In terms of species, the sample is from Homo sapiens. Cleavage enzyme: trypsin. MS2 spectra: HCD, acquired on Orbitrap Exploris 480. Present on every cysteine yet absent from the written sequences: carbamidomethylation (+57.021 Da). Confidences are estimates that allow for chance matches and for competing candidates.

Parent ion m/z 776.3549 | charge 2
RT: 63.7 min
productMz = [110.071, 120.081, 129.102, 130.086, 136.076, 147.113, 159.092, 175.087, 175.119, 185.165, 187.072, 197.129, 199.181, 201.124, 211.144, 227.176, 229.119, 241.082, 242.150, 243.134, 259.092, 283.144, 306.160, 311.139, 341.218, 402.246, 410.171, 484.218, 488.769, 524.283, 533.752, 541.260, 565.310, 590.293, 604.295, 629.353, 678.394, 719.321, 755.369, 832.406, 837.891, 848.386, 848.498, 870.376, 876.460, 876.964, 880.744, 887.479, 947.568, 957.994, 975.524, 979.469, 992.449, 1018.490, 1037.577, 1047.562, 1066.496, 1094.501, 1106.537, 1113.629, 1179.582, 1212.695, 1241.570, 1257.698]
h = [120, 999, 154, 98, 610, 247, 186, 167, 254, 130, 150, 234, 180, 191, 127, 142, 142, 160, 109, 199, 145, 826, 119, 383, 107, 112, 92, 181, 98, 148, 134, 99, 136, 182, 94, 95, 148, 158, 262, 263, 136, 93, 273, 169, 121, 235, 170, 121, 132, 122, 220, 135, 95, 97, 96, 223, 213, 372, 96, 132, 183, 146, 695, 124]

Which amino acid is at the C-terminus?
K, that is, lysine.

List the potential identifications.
* YFFDFLDEQAEK (0.99)

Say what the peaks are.
y1 (147.113), y5 (604.295), y6 (719.321), y7 (832.406), y8 (979.469), y9 (1094.501), y10 (1241.570), b2 (311.139), y1-18 (129.102), y1-17 (130.086), a2 (283.144), int(FFD) (410.171), imm. F (120.081), imm. Y (136.076)

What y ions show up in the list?
y1, y5, y6, y7, y8, y9 and y10.

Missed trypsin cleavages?
Missed cleavages: none.